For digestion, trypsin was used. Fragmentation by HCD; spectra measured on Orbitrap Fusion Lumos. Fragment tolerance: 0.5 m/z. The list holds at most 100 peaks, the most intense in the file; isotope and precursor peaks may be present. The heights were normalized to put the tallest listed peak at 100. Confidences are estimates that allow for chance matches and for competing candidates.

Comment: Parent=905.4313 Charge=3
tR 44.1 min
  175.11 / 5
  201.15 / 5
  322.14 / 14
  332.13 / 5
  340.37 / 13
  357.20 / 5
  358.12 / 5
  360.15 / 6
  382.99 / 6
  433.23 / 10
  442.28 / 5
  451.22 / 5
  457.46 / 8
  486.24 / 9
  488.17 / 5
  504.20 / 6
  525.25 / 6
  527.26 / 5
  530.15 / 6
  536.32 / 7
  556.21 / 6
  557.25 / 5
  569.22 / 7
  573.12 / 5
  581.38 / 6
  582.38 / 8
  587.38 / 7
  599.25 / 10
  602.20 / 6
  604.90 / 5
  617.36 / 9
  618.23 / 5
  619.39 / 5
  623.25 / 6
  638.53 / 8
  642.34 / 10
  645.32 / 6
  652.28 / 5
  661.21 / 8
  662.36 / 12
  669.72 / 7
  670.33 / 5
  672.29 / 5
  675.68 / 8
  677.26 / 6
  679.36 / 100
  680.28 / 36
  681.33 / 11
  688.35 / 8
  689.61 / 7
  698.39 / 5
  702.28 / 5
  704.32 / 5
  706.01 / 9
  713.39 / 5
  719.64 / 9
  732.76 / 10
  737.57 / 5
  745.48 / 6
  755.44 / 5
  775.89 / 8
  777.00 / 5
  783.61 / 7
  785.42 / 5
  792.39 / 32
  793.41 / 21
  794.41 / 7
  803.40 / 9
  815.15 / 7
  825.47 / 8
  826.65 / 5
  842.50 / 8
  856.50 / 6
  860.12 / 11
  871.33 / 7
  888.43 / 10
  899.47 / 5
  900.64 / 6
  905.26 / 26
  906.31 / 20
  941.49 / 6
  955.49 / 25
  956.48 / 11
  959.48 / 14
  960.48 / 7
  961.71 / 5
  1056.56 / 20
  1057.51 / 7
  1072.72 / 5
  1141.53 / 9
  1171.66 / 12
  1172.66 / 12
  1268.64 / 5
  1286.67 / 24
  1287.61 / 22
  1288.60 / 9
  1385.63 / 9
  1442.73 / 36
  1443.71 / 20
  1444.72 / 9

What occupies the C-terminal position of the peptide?
Residue: arginine (R).

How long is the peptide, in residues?
Length: 25 residues.

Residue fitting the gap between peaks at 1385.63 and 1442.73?
The distance between the peaks is 57.10, which fits the residue mass of glycine (G), 57.02.

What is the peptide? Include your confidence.
TSEDALADGVLSIGVDDTYLPMEFR (prob. 0.99)

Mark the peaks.
679.36 = y5; 680.28 = y5 13C; 1442.73 = y12; 792.39 = y6; 955.49 = y7; 1286.67 = y10; 1287.61 = y10 13C; 793.41 = y6 13C; 1443.71 = y12 13C; 1056.56 = y8; 959.48 = b10; 322.14 = y2; 340.37 = y5++; 662.36 = y5-NH3; 1171.66 = y9; 433.23 = b4; 599.25 = b6-H2O; 1141.53 = y21++ or b12-H2O; 486.24 = b5-H2O; 706.01 = b15-H2O++; 803.40 = b8; 1385.63 = y11; 617.36 = b6; 688.35 = b7; 582.38 = y4; 960.48 = b10 13C; 1057.51 = y8 13C; 941.49 = b10-H2O; 504.20 = b5; 175.11 = y1; 785.42 = b8-H2O; 670.33 = b7-H2O; 451.22 = y3; 1268.64 = y10-H2O